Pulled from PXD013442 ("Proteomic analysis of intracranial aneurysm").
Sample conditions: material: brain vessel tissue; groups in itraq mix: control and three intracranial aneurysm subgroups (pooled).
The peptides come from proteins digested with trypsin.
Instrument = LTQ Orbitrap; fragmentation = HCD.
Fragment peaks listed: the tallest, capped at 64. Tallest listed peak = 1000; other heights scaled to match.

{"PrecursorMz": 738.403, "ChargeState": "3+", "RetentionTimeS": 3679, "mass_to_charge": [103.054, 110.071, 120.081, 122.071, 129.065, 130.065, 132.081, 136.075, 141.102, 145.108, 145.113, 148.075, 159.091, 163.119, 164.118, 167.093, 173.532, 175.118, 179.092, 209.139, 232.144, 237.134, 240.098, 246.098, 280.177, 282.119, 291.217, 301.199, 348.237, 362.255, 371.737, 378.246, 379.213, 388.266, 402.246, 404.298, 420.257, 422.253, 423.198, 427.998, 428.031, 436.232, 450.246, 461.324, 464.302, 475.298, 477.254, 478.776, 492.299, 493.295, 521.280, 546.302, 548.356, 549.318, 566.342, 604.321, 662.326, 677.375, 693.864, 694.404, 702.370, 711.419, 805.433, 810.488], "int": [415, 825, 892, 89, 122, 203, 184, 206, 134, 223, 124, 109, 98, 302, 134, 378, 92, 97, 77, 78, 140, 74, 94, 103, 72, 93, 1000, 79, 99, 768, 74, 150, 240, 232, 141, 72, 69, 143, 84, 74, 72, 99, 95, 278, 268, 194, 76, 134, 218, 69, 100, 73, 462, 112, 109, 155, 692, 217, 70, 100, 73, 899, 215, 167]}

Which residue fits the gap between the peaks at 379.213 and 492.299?
The two peaks differ by 113.086; this matches leucine or isoleucine (L/I), residue mass 113.084.

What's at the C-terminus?
K, lysine.

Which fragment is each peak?
y1 291.217, y2 362.255, y3 461.324, y4 548.356, y5 711.419, y6 810.488, y9^2+ 546.302, b1 232.144, b2 379.213, b3 492.299, b4 549.318, b5 677.375, b6 805.433, b12^2+ 702.370, y5-NH3 694.404, b12-NH3^2+ 693.864, a3 464.302, int. HV-CO 209.139, int. HV 237.134, immonium H 110.071, immonium F 120.081, immonium Y 136.075

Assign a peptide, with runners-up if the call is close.
* [iTRAQ4plex]-SFIGQQFAVGSHVYSVAK[iTRAQ4plex] | 99%

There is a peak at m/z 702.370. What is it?
The signal at m/z 702.370 is annotated b12^2+: the first 12 residues (SFIGQQFAVGSH), charge 2+.

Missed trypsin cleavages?
None present.

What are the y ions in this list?
y1, y2, y3, y4, y5, y6 and y9.

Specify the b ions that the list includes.
b1, b2, b3, b4, b5, b6 and b12.